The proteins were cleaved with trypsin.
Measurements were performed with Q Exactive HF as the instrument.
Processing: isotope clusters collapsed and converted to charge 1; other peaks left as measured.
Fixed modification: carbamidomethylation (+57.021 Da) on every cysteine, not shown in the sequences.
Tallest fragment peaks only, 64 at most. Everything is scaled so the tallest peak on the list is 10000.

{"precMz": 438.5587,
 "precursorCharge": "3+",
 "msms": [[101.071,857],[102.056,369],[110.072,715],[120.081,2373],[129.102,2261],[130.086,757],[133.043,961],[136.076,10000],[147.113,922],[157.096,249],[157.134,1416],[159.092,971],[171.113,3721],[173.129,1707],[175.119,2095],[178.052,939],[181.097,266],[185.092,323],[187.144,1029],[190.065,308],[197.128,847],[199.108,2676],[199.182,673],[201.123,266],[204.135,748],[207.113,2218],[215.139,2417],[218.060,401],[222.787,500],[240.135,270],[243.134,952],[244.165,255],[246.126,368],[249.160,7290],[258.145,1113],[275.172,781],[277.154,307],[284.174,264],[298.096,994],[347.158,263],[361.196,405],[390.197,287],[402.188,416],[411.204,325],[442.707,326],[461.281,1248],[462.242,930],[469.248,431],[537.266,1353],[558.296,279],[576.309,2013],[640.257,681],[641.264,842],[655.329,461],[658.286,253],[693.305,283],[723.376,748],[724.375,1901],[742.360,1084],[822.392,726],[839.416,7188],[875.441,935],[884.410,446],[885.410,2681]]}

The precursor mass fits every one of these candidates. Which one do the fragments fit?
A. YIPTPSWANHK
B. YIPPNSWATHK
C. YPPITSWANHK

A = YIPTPSWANHK.

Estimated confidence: 99%
Fragment ions: y1 = 147.113 | y2 = 284.174 | y4 = 469.248 | y5 = 655.329 | y6 = 742.360 | y7 = 839.416 | b2 = 277.154 | y1-H2O = 129.102 | y1-NH3 = 130.086 | y7-NH3 = 822.392 | y7-H2O++ = 411.204 | a2 = 249.160 | int. PSWANH = 693.305 | immonium H = 110.072 | immonium Y = 136.076 | immonium W = 159.092